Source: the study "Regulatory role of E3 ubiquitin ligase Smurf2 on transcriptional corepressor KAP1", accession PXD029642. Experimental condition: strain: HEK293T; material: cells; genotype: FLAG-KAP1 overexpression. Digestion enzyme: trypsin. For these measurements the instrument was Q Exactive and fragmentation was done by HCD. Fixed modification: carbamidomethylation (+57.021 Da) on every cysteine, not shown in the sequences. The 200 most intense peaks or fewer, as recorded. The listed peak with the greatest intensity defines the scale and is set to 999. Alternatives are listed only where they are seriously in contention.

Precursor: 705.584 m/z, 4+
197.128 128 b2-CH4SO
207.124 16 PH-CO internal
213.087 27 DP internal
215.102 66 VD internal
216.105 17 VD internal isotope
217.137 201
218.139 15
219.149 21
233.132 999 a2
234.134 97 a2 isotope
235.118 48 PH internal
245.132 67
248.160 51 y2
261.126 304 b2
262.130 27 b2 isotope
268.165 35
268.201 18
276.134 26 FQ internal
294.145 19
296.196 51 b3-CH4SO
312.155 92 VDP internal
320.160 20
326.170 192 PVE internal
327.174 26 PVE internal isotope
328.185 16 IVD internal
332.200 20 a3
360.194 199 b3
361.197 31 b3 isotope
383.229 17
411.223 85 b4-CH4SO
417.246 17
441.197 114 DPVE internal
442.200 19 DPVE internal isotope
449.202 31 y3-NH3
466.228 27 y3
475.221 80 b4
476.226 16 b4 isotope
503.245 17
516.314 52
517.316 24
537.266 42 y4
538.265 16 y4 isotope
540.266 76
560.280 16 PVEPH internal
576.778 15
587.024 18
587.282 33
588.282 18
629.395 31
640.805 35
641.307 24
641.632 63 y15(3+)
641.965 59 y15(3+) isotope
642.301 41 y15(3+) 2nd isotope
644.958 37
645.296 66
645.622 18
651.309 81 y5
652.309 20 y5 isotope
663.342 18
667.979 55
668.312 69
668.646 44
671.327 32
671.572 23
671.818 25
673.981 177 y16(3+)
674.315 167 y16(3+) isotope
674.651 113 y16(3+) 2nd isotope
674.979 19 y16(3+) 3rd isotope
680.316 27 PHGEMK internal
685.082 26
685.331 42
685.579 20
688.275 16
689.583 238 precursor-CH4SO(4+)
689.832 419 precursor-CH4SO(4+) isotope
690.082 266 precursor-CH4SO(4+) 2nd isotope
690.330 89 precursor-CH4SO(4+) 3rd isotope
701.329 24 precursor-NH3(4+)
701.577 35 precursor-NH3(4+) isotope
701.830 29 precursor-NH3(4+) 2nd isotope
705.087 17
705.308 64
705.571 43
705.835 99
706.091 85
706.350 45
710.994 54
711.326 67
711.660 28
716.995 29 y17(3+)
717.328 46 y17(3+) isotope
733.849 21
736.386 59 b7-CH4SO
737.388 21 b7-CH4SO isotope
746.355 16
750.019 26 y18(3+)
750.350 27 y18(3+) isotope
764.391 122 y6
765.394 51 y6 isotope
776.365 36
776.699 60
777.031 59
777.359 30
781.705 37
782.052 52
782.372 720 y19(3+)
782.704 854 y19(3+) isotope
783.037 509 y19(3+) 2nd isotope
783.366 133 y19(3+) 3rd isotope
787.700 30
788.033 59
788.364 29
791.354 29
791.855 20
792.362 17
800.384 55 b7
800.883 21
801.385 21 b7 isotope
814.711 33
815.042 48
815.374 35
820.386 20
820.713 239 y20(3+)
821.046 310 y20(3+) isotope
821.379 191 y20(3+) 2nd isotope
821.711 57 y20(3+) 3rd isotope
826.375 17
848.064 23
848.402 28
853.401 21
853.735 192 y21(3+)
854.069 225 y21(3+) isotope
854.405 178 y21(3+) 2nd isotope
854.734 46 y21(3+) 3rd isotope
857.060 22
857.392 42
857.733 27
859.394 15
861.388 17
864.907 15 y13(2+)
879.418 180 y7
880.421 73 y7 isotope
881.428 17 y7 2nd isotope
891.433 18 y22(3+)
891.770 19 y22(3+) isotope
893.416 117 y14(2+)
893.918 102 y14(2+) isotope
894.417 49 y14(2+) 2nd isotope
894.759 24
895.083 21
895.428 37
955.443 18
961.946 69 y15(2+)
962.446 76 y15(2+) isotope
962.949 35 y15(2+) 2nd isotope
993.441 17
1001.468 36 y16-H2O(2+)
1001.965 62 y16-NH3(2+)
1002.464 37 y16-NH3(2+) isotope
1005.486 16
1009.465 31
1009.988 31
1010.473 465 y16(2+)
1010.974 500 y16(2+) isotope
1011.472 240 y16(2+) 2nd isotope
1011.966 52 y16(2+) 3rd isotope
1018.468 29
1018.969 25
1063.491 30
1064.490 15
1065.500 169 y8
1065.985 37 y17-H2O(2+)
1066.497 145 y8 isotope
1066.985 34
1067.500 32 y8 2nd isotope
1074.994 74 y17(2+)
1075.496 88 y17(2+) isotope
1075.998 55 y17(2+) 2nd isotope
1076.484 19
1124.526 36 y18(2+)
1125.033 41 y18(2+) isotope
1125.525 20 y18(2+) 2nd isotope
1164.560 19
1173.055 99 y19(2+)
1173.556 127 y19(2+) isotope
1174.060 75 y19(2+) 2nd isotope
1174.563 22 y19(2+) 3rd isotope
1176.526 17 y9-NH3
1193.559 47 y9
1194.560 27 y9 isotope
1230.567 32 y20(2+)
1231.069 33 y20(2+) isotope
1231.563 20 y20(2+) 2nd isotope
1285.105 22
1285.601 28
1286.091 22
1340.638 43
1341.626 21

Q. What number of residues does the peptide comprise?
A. 23 amino acid residues.

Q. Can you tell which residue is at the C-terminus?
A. Residue: lysine (K).

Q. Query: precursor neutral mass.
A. Evaluating 4 × (m/z − 1.00728) gives 2818.307 Da.

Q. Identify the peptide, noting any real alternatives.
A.
1. M[Oxidation]IVDPVEPHGEMKFQWDLNAW[Dioxidation]TK (prob. 90%)

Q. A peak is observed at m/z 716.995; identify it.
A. m/z 716.995 is y17(3+): the last 17 residues (EPHGEMKFQWDLNAWTK), charge 3+.